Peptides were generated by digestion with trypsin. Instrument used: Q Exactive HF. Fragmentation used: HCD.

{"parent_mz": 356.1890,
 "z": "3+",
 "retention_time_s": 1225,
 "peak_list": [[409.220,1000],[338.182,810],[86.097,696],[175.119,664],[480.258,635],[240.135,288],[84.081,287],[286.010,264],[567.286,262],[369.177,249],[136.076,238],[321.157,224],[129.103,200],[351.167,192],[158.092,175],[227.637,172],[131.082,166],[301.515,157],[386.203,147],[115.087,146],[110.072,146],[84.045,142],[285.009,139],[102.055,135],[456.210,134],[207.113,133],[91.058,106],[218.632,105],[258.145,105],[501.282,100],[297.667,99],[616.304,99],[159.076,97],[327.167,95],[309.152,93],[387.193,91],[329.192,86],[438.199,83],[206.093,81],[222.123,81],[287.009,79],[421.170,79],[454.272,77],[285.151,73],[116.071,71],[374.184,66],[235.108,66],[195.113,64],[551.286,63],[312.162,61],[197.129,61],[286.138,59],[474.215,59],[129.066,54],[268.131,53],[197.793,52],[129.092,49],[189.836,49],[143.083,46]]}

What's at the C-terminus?
R (arginine).

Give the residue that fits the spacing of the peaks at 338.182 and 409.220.
Gap of 71.038 observed, consistent with residue mass 71.037 for alanine (A).

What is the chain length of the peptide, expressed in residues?
Length: 9 residues.

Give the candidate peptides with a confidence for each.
{"EKEISAAYR": "99%"}

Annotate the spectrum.
y1 at 175.119; y2 at 338.182; y3 at 409.220; y4 at 480.258; y5 at 567.286; b2 at 258.145; y1-NH3 at 158.092; y2-NH3 at 321.157; b2-H2O at 240.135; b3-H2O at 369.177; b5-H2O^2+ at 285.151; a1 at 102.055; internal AA-CO at 115.087; internal SA-CO at 131.082; internal AA at 143.083; internal SA at 159.076; internal AY-CO at 207.113; internal AY at 235.108; Imm-E-H2O at 84.045; Imm-K-NH3 at 84.081; Imm-L/I at 86.097; Imm-Y at 136.076

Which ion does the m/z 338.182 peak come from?
For m/z 338.182, the assignment is y2: the last 2 residues (YR), charge 1+.